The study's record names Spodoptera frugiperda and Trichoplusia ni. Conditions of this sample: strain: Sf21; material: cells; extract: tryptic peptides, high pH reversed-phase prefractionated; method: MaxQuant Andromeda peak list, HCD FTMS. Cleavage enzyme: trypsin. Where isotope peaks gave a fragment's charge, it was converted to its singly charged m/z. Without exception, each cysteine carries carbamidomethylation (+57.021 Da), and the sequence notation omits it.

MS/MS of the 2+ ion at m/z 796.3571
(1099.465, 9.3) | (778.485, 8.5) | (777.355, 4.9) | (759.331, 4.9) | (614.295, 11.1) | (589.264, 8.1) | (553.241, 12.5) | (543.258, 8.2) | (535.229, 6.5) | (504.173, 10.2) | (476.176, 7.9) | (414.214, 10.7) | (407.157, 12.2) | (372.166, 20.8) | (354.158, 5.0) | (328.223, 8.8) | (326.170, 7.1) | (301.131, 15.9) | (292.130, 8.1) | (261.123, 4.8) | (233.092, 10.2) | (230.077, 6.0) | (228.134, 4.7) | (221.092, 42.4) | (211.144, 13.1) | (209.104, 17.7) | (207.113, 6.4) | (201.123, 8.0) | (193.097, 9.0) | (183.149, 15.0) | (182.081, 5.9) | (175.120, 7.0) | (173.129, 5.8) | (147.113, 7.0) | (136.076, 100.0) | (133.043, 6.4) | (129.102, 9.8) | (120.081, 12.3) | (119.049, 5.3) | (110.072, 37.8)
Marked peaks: 182.081 is y1+ | 553.241 is y4+ | 221.092 is b2+ | 292.130 is b3+ | 407.157 is b4+ | 535.229 is y4-H2O+ | 504.173 is b5-NH3+ | 193.097 is a2+ | 209.104 is int HA | 228.134 is int NL | 230.077 is int DN | 301.131 is int YH | 372.166 is int YHA | 414.214 is int IYH | 543.258 is int EIYH | 110.072 is Imm-H | 136.076 is Imm-Y
Match: YGADNLEIYHAYY, probability 80% or something unlisted, probability 20%